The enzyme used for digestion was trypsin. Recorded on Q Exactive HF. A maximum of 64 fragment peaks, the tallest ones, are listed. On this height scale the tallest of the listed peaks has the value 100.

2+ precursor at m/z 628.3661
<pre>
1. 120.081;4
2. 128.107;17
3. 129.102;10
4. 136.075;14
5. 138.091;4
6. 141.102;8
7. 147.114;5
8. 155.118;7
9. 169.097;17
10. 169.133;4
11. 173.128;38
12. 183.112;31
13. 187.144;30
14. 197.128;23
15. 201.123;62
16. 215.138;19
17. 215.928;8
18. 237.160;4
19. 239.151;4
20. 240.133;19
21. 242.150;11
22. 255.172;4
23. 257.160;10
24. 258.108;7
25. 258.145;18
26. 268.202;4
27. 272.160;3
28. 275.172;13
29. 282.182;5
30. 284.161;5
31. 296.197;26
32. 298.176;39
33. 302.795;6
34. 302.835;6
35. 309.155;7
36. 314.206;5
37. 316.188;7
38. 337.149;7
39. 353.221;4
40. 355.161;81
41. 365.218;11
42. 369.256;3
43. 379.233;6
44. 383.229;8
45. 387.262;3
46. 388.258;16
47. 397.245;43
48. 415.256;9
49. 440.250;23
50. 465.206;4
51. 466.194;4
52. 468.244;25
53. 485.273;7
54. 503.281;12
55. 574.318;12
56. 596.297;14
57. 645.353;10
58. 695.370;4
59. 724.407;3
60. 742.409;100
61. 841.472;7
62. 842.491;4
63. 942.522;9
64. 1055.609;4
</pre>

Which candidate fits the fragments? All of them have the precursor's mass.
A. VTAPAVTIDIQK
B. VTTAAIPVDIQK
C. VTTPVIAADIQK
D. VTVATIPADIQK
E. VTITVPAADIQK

VTITVPAADIQK, choice E. b and y ions that find a matching peak: 8 for A, 6 for B, 8 for C, 7 for D and 13 for E.

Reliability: 99%
Ions assigned: 742.409 (y7), 355.161 (internal PAAD), 201.123 (b2), 397.245 (b4-18), 298.176 (internal TVP), 173.128 (a2), 183.112 (b2-18), 187.144 (internal TI-28), 296.197 (b3-18), 468.244 (internal PAADI), 197.128 (internal VP), 215.138 (internal TI), 240.133 (internal PAA), 258.145 (y2-17), 169.097 (internal PA), 388.258 (y3), 275.172 (y2), 574.318 (y5), 503.281 (y4), 242.150 (internal IQ), 257.160 (y2-18), 129.102 (y1-18), 645.353 (y6), 415.256 (b4), 942.522 (y9), 141.102 (internal PA-28), 258.108 (internal AAD), 316.188 (internal TIT), 485.273 (y4-18), 841.472 (y8), 314.206 (b3), 147.114 (y1), 169.133 (internal VP-28), 1055.609 (y10), 724.407 (y7-18), 387.262 (a4)